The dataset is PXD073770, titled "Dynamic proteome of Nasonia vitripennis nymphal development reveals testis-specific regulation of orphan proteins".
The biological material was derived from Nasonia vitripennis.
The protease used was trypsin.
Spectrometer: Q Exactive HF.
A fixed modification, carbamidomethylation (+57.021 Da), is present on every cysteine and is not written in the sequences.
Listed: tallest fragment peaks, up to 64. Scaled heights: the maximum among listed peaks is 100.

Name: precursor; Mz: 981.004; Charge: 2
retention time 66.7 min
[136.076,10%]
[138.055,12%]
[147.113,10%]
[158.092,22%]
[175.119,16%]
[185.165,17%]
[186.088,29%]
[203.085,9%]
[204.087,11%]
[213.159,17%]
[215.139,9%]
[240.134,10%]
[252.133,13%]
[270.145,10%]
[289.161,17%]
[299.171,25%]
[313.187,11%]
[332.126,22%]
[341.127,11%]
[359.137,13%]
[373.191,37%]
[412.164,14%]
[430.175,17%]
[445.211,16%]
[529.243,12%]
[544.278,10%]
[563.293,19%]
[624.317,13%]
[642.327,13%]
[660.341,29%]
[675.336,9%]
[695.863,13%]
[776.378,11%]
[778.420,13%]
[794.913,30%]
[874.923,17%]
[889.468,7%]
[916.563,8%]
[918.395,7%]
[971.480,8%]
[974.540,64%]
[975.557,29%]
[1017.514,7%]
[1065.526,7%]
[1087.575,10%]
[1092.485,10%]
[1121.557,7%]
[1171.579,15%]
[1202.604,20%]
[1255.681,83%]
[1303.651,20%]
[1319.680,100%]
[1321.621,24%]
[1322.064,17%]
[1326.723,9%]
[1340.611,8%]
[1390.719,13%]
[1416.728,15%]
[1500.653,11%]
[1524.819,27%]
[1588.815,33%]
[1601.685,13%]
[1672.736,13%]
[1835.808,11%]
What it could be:
* VICPTAPTM[Oxidation]PVTLNAGFR | very likely, 90%
Intensity explained: 56% | Source protein: palmitoyl-protein hydrolase (A0A7M7G4V1)
Annotation: y1-NH3 (158.092), y1 (175.119), a2 (185.165), b2 (213.159), internal PTA-H2O (252.133), internal PTA (270.145), internal LNA (299.171), internal CPT-H2O (341.127), internal CPT (359.137), b3 (373.191), internal CPTA (430.175), b6-H2O (624.317), b6 (642.327), y12^2 (660.341), y13^2 (695.863), y7 (778.420), y15^2 (794.913), y16^2 (874.923), y9 (974.540), y12-CH4SO (1255.681), y12 (1319.680), y13-CH4SO (1326.723), y13 (1390.719), y15-CH4SO (1524.819), y15 (1588.815)
Probable co-eluting peptide: AMEIVLTGQQITAQEAEK/2 at m/z 980.50, with y1 (147.113), b2 (203.085), b3 (332.126), b4 (445.211), b5 (544.278), y7 (776.378), y8 (889.468), y9 (1017.514), y11 (1202.604), y12 (1303.651), y13 (1416.728)